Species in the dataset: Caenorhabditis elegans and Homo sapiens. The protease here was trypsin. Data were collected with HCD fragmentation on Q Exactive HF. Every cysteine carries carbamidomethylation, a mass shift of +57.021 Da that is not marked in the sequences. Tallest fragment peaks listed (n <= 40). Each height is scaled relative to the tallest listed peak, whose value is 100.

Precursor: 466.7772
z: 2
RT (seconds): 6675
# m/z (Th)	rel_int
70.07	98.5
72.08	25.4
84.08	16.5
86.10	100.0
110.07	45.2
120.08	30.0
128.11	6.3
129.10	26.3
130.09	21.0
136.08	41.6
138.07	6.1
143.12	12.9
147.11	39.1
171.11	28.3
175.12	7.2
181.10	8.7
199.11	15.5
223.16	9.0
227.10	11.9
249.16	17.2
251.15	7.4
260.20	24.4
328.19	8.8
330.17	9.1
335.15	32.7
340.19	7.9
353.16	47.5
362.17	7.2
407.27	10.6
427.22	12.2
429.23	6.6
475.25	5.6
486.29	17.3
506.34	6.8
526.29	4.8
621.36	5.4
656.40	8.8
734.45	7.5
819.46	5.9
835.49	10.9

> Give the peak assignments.
147.11 (y1 +K), 260.20 (y2 +L), 486.29 (y4 +PE), 656.40 (y6 +GL), 819.46 (y7 +Y), 129.10 (y1-H2O), 130.09 (y1-NH3), 249.16 (a2), 143.12 (int. GL-CO), 171.11 (int. GL), 227.10 (int. PE), 340.19 (int. LPE), 70.07 (Imm-P), 84.08 (Imm-K-NH3), 86.10 (Imm-L/I), 136.08 (Imm-Y)

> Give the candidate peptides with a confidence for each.
#1 IYGLPELK - 0.95
Apparently also in the isolation window: PTLDVFIK, 2+, precursor 466.78. Ions: 199.11 (b2), 407.27 (y3), 427.22 (b4), 506.34 (y4), 526.29 (b5), 621.36 (y5), 734.45 (y6), 835.49 (y7)